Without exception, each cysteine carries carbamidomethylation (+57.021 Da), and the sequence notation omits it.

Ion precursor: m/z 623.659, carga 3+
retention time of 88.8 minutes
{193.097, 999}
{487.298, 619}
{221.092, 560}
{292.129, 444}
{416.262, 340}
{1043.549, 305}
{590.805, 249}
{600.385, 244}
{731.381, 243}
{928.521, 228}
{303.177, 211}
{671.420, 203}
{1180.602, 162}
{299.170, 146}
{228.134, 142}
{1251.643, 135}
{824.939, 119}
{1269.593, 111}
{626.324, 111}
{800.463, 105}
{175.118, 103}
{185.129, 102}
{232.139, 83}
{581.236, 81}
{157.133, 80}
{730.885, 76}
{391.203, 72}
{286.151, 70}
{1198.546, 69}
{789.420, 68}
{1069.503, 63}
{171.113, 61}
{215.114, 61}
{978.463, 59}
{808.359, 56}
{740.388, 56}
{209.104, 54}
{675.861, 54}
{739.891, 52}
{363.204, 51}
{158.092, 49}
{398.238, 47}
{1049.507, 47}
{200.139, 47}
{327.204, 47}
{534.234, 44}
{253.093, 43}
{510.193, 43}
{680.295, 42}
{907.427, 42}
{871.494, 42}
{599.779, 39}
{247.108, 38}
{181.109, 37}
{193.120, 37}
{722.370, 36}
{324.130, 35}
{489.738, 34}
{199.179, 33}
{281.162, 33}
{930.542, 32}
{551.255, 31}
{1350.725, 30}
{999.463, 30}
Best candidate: GYAVQVAHN[Deamidated]GAEALALAGR (secure, 99%)
Elemental formula: C81H129N25O26; Calculated monoisotopic mass: 1867.9541 Da; Explained intensity: 91%; Backbone bonds with an ion: 17 of 18; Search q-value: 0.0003; Source protein: RegA, response regulator containing a Fis-type DNA-binding domain (regA, Q1LS55); Measured neutral mass: 1867.955 Da; Order taken from the database: G1-Y2
Peak assignments: 193.097: a2; 487.298: y5; 221.092: b2; 292.129: b3; 416.262: y4; 1043.549: y11; 590.805: y12^2; 600.385: y6; 731.381: y15-NH3^2; 928.521: y10; 303.177: y3; 671.420: y7; 1180.602: y12; 299.170: internal-AVQ; 228.134: internal-VQ; 1251.643: y13; 824.939: y17^2; 1269.593: b13; 626.324: y13^2; 800.463: y8; 175.118: y1; 185.129: internal-AL; 232.139: y2; 157.133: internal-AL-CO; 730.885: y15-H2O^2; 391.203: b4; 286.151: y3-NH3; 1198.546: b12; 789.420: y16^2; 1069.503: b11; 171.113: internal-AV; 215.114: y2-NH3; 740.388: y15^2 isotope; 209.104: internal-AH; 675.861: y14^2; 739.891: y15^2; 363.204: a4; 158.092: y1-NH3; 398.238: internal-AVQV; 200.139: internal-VQ-CO; 327.204: internal-VQV; 253.093: internal-HN[Deamidated]; 871.494: y9; 599.779: b12^2; 181.109: internal-AH-CO; 324.130: internal-AHN[Deamidated]; 1350.725: y14

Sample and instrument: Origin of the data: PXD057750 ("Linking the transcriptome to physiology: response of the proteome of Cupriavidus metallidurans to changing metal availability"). Origin (species): Cupriavidus metallidurans CH34. The sample: medium: Tris-buffered mineral salt medium with sodium gluconate. Digestion enzyme: trypsin. The mass spectrometer used was Orbitrap Exploris 480, with HCD as the fragmentation method.